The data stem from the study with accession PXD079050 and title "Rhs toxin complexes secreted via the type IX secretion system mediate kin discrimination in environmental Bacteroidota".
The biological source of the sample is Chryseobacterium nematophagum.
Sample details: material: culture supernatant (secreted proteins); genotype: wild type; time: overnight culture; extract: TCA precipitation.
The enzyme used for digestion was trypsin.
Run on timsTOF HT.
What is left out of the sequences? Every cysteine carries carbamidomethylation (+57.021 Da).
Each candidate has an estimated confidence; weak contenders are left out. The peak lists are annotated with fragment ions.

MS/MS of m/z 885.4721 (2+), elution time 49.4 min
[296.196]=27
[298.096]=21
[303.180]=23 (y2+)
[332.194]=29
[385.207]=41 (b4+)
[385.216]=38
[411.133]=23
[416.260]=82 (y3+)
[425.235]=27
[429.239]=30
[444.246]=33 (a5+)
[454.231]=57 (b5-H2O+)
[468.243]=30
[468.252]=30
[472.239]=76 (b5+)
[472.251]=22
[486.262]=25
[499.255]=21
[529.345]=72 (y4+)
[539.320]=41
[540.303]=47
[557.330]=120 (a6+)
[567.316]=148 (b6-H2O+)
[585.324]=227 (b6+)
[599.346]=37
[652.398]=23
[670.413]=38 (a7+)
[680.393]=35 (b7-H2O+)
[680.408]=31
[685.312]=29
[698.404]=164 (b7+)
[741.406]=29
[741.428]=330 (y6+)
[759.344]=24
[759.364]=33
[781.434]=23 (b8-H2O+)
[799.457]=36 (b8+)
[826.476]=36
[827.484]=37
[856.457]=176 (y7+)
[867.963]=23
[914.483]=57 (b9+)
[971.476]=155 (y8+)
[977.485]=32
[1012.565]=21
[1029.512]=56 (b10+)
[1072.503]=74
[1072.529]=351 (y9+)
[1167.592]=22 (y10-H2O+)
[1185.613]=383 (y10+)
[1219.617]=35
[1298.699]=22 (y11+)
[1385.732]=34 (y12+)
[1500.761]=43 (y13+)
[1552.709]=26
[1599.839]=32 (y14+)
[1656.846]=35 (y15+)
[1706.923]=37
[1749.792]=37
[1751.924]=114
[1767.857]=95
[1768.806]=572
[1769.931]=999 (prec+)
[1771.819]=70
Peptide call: LGVDSIITDDPDLIQR
P(correct): 99%
Mods: none; Theoretical neutral mass: 1768.9207 Da; Error: +5.1 ppm; Explained intensity: 68%; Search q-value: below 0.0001; Source protein: Imidazole glycerol phosphate synthase subunit HisH (hisH, A0A3M7LBF8); Location: 22-37; Organism: Chryseobacterium nematophagum; Measured neutral mass: 1768.930 Da; Residues the ladder does not order: P11-D12, Q15-R16
Further peaks fit a co-eluting peptide: LGAGAELM[Oxidation]WPGNIIQGK/2 at m/z 885.97, with y3+ 332.194, b6+ 499.255, y8+ 826.476, y9+ 1012.565